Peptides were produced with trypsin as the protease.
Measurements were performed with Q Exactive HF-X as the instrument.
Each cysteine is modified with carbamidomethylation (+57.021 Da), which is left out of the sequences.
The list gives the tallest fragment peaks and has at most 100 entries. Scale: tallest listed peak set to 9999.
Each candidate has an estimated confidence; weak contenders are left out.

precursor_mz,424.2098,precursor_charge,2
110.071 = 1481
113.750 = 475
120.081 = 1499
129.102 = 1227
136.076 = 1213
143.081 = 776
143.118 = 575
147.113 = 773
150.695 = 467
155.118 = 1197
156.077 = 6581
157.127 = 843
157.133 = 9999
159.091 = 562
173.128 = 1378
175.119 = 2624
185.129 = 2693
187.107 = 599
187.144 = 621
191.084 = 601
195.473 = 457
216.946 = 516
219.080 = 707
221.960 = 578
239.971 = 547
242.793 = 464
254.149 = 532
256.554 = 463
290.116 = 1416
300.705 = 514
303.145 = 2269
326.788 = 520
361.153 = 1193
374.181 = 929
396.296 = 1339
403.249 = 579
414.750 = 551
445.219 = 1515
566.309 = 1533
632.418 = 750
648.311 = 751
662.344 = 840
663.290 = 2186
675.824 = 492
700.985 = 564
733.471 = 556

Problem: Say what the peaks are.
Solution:
  156.08 y1
  303.15 y2
  374.18 y3
  445.22 y4
  663.29 y6
  185.13 b2
  254.15 b3-H2O
  157.13 a2
  143.08 AA internal
  191.08 SM-CO internal
  219.08 SM internal
  290.12 SMA internal
  361.15 SMAA internal
  110.07 immonium H
  120.08 immonium F

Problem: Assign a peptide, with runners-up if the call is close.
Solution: AISMAAFH
Probability correct: 99%
Other contenders: none

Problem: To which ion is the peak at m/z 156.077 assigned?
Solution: Identity of m/z 156.077: y1 - the last residue (H), charge 1+.

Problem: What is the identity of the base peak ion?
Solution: The m/z 157.133 peak is a2, meaning the first 2 residues (AI), charge 1+, minus CO.

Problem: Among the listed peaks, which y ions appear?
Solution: y1, y2, y3, y4 and y6.

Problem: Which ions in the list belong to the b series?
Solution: b2.